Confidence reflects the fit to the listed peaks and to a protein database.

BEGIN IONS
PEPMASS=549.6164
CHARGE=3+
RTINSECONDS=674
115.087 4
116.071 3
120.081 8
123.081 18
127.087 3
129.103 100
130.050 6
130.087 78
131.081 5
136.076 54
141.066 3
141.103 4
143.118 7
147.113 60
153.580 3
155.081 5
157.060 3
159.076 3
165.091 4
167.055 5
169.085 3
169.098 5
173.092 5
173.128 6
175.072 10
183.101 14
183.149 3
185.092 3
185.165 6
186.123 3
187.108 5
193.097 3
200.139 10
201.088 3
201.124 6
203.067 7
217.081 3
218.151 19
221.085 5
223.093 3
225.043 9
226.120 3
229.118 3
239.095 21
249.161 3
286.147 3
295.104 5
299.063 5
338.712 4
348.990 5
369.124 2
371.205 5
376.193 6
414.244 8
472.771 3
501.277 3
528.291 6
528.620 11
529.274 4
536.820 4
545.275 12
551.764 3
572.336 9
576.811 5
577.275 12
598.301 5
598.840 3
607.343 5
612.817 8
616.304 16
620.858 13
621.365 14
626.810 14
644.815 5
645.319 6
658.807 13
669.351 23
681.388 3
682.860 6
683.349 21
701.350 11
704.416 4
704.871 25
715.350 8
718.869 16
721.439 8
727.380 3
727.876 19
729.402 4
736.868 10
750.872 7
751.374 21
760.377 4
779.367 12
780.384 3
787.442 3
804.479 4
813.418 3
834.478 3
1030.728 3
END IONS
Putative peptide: VDRSASYM[+15.9949]ARYIAK
Certainty: near certain
Alternatives: none found
Share of listed intensity explained: 47% | Backbone bonds with an ion: 9 of 13 | Organism: Nitrospira moscoviensis | Measured neutral mass: 1645.827 Da
Assignments:
ion	m/z
y1-H2O+	129.103
y1-NH3+	130.087
imm. Y	136.076
y1+	147.113
a2+	187.108
y2-H2O+	200.139
y2-NH3+	201.124
y2+	218.151
b3+	371.205
a5+	501.277
b5+	529.274
b10++	577.275
b6-H2O+	598.301
b6+	616.304
b11++	658.807
y6-NH3+	704.416
b12++	715.350
y6+	721.439
b13++	750.872
a7+	751.374
b7+	779.367
y7-CH4SO+	804.479

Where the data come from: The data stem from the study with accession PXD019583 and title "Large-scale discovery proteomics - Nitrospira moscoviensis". Organism of origin: Nitrospira moscoviensis. The peptides result from digestion with trypsin. MS used: Q Exactive.